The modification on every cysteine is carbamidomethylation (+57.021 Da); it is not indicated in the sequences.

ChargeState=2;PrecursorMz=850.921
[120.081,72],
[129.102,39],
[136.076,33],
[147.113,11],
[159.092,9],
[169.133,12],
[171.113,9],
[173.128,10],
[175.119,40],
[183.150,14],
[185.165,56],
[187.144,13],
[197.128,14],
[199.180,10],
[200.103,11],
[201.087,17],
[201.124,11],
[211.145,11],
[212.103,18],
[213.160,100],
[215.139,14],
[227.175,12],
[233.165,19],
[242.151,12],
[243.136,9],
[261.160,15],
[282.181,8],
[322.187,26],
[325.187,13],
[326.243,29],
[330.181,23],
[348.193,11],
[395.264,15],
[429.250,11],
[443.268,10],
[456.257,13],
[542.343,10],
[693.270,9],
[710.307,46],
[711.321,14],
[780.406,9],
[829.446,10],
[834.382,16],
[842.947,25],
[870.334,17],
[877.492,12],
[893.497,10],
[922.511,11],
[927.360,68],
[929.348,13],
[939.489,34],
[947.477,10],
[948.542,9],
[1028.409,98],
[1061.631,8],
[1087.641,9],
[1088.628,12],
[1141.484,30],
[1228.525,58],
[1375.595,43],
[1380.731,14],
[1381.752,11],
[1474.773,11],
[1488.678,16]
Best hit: VIIFSITGCPFCMR
Confidence in the match: 0.99
Cleavages seen: 9 of 13
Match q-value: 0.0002
Measured neutral mass: 1699.827 Da
Fragment matches:
m/z 175.119: y(1)
m/z 710.307: y(5)
m/z 870.334: y(6)
m/z 927.360: y(7)
m/z 1028.409: y(8)
m/z 1141.484: y(9)
m/z 1228.525: y(10)
m/z 1375.595: y(11)
m/z 1488.678: y(12)
m/z 213.160: b(2)
m/z 326.243: b(3)
m/z 185.165: a(2)
m/z 173.128: int(SI-CO)
m/z 187.144: int(IT-CO)
m/z 197.128: int(IT-H2O)
m/z 199.180: int(II-CO)
m/z 201.124: int(SI)
m/z 215.139: int(IT)
m/z 227.175: int(II)
m/z 233.165: int(IF-CO)
m/z 261.160: int(IF)
m/z 330.181: int(IFS-H2O)
m/z 348.193: int(IFS)
m/z 120.081: immonium F

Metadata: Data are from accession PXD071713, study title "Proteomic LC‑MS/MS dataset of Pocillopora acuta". Species: Pocillopora acuta. Sample details: material: whole larvae (pool of 10); time: stage 4 settler. Proteolytic enzyme: trypsin. The measurements used Q Exactive HF as the mass spectrometer and HCD for fragmentation.